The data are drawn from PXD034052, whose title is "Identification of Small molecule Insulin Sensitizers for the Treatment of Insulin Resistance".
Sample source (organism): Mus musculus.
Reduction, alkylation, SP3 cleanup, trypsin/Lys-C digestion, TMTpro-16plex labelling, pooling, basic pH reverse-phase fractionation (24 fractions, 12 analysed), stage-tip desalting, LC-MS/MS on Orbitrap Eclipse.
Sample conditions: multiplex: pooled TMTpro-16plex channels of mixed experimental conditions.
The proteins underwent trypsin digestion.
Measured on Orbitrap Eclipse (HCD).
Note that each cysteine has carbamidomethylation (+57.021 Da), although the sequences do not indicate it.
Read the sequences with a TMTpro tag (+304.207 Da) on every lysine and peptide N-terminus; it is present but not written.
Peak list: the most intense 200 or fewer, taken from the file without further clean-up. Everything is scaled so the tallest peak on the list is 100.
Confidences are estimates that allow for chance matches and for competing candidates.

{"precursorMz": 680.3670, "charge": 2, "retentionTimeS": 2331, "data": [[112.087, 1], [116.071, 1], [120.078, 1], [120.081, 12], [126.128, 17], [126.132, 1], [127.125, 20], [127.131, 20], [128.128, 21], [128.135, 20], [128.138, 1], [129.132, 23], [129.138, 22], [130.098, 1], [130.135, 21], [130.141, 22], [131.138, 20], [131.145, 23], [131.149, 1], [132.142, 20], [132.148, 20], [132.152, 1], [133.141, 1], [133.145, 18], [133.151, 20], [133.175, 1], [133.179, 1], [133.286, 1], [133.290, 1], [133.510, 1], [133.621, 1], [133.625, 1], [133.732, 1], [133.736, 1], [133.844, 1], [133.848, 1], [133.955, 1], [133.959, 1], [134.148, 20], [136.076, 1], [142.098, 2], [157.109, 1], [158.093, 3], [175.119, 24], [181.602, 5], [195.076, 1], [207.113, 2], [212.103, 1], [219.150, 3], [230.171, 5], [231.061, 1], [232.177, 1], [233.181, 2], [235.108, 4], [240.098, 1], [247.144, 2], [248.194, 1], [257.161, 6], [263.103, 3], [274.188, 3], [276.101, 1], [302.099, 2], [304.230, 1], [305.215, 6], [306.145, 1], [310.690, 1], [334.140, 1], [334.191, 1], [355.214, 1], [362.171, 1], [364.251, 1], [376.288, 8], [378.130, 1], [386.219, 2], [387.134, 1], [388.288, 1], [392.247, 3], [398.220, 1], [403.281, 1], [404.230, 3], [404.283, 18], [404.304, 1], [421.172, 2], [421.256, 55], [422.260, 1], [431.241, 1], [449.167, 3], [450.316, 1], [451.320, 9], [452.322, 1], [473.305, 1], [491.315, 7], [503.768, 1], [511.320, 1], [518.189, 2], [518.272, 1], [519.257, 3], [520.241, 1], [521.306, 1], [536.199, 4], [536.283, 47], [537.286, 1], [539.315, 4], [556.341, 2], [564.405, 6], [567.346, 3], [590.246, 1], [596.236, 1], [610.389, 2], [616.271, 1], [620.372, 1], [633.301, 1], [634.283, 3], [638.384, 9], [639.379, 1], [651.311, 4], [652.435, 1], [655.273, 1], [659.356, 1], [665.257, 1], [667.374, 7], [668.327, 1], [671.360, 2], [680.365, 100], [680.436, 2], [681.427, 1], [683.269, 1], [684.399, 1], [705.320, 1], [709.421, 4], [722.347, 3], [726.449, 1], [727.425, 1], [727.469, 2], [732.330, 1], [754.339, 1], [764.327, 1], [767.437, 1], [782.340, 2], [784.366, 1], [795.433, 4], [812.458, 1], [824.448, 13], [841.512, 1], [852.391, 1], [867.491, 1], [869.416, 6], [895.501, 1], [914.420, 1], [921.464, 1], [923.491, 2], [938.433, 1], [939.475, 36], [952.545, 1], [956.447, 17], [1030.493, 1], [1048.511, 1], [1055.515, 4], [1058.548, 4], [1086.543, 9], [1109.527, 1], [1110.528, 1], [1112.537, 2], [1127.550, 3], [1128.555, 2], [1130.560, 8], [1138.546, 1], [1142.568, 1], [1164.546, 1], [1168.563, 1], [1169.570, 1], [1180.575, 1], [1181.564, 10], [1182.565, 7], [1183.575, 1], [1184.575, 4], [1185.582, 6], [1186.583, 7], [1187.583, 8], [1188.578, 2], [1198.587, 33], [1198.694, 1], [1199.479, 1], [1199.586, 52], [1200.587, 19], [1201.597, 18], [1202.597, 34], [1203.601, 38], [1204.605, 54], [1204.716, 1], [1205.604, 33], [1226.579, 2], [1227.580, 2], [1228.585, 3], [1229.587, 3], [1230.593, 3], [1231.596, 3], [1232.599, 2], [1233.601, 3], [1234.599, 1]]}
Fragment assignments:
  680.365 precursor^2
  421.256 y3
  536.283 y4
  939.475 b6
  175.119 y1
  129.132 tag reporter
  131.145 tag reporter
  130.141 tag reporter
  129.138 tag reporter
  128.128 tag reporter
  130.135 tag reporter
  127.131 tag reporter
  134.148 tag reporter
  131.138 tag reporter
  127.125 tag reporter
  132.148 tag reporter
  133.151 tag reporter
  128.135 tag reporter
  132.142 tag reporter
  133.145 tag reporter
  404.283 b1
  126.128 tag reporter
  956.447 y8
  824.448 b5
  120.081 imm. F
  1086.543 b7
  638.384 b3
  376.288 a1
  491.315 b2
  869.416 y7
  305.215 whole tag
  257.161 y2-17
  709.421 b4
  1058.548 a7
  651.311 y5
  235.108 SF internal
  274.188 y2
  158.093 y1-17
  722.347 y6
  404.230 y3-17
  263.103 DF internal
  519.257 y4-17
  634.283 y5-17
  219.150 FV-28 internal
  449.167 FADD internal
  302.099 ADD internal
  671.360 precursor-18^2
  610.389 a3
  421.172 SFAD internal
  247.144 FV internal
  207.113 SF-28 internal
  473.305 b2-18
  378.130 DDF internal
  620.372 b3-18
  518.272 y4-18
  334.140 FAD internal
  921.464 b6-18
  306.145 SFA internal
  633.301 y5-18
  362.171 DFV internal
  705.320 y6-17
  157.109 y1-18
  681.427 a4
  112.087 imm. R-17
  231.061 DD internal
  537.286 y4 M+1
  132.152 tag reporter
  852.391 y7-17
  128.138 tag reporter
  422.260 y3 M+1
  133.141 tag reporter
  131.149 tag reporter
  126.132 tag reporter
  938.433 y8-18
Hits:
  VSFADDFVR (confidence 99%)
Calculated monoisotopic mass: 1358.7155 Da
Error: +2.9 ppm
Explained intensity: 61%
Bonds covered: 8 of 8
Protein: Serpin H1 (Serpinh1, P19324)
Protein positions: 139-147
Neutral mass: 1358.719 Da
Specificity: one end was not made by the enzyme
Order taken from the database: none